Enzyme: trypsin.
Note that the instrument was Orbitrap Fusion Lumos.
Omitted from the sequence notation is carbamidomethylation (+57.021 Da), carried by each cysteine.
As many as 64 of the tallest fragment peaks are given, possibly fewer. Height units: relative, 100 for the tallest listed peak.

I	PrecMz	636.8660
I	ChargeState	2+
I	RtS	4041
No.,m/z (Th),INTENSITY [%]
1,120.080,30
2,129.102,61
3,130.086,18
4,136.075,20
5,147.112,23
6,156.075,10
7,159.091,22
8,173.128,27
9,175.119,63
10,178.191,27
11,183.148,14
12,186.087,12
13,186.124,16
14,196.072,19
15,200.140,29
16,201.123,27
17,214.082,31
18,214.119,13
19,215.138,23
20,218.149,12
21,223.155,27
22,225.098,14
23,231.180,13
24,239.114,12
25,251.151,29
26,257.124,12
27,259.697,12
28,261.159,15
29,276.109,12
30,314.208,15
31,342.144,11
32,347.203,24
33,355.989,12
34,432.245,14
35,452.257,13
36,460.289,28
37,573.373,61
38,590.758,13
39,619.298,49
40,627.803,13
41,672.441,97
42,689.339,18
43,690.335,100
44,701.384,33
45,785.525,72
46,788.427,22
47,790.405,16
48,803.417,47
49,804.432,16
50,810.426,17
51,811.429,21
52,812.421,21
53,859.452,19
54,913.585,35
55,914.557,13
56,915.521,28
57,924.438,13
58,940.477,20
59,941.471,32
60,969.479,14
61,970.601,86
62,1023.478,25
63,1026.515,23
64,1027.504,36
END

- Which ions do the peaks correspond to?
  y1: 175.119
b3-H2O: 214.082
int(AGQ): 257.124
b5-H2O: 342.144
y3: 347.203
y4: 460.289
y5: 573.373
y6: 672.441
y7: 785.525
y8: 913.585
y9: 970.601

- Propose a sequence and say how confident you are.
  1. GSSAGQLVLITAR (near certain, 99%)
Another precursor seems to contribute: SSHTWVALSHIAGLCNR [z=3] - y5 619.298, y6 690.335, y7 803.417, y8 940.477, b9 969.479, y9 1027.504